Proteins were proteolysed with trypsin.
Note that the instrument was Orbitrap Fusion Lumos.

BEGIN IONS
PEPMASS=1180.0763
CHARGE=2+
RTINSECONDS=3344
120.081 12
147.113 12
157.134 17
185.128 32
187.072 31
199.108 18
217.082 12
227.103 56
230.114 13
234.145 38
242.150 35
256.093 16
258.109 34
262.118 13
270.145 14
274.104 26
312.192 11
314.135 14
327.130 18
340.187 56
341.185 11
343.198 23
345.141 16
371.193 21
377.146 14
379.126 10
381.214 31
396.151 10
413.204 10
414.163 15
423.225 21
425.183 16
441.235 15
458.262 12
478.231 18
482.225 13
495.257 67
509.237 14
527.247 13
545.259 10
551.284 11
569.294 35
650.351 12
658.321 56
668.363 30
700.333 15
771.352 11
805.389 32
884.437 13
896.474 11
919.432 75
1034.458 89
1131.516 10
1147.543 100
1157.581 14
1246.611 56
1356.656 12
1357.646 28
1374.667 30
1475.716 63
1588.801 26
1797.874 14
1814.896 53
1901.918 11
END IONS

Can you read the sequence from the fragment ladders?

Precursor: m/z 1180.0763; charge: 2+; neutral mass: 2358.138 Da.

y series (read from the C-terminus; start 19.018, water plus a proton):
y1 147.113: +128.095 = K
y2 234.145: +87.032 = S
y3 381.214: +147.069 = F
y4 495.257: +114.043 = N
y5 658.321: +163.064 = Y
y6 805.389: +147.068 = F
y7 919.432: +114.043 = N
y8 1034.458: +115.026 = D
y9 1147.543: +113.085 = L/I
y10 1246.611: +99.068 = V
y11 1374.667: +128.056 = Q
y12 1475.716: +101.049 = T
y13 1588.801: +113.085 = L/I
y15 1814.896: +226.095 = perhaps E + P (order unknown)
y16 1901.918: +87.022 = S
Step from the final y ion to the whole peptide (MH+): 457.23 = an unassigned stretch

Start at 1.007 (a proton) and follow the b series from the N-terminus:
b2 185.128: +184.121 = perhaps A + L/I (order unknown)
b3 242.150: +57.022 = G
b4 371.193: +129.043 = E
b6 545.259: +174.066 = a gap consistent with S + S
b8 771.352: +226.093 = perhaps E + P (order unknown)
b9 884.437: +113.085 = L/I

The complement of y 1901.918 lies 87.04 from b 371.193: S

That gives <gap 184.121>GESS<gap 226.093>LTQVLDNFYNFSK; these steps do not settle the rest. L is written for L/I.

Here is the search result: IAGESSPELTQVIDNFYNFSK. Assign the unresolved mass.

Gap 184.121 -> IA (184.121)
Gap 226.093 -> PE (226.095)
Calculated mass 2358.138 Da; observed 2358.138 Da.

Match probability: 0.99
Matched peaks:
147.113 → y(1)
234.145 → y(2)
381.214 → y(3)
495.257 → y(4)
658.321 → y(5)
805.389 → y(6)
919.432 → y(7)
1034.458 → y(8)
1147.543 → y(9)
1246.611 → y(10)
1374.667 → y(11)
1475.716 → y(12)
1588.801 → y(13)
1814.896 → y(15)
1901.918 → y(16)
185.128 → b(2)
242.150 → b(3)
371.193 → b(4)
545.259 → b(6)
771.352 → b(8)
884.437 → b(9)
478.231 → y(4)-NH3
1356.656 → y(11)-H2O
1357.646 → y(11)-NH3
1797.874 → y(15)-NH3
527.247 → b(6)-H2O
157.134 → a(2)
343.198 → a(4)
187.072 → internal-GE
199.108 → internal-PE-CO
217.082 → internal-ES
227.103 → internal-PE
230.114 → internal-TQ
256.093 → internal-GES-H2O
258.109 → internal-AGE
262.118 → internal-NF
274.104 → internal-GES
314.135 → internal-SPE
340.187 → internal-PEL
345.141 → internal-AGES
377.146 → internal-DNF
425.183 → internal-NFY
441.235 → internal-PELT
569.294 → internal-PELTQ
668.363 → internal-PELTQV
120.081 → imm. F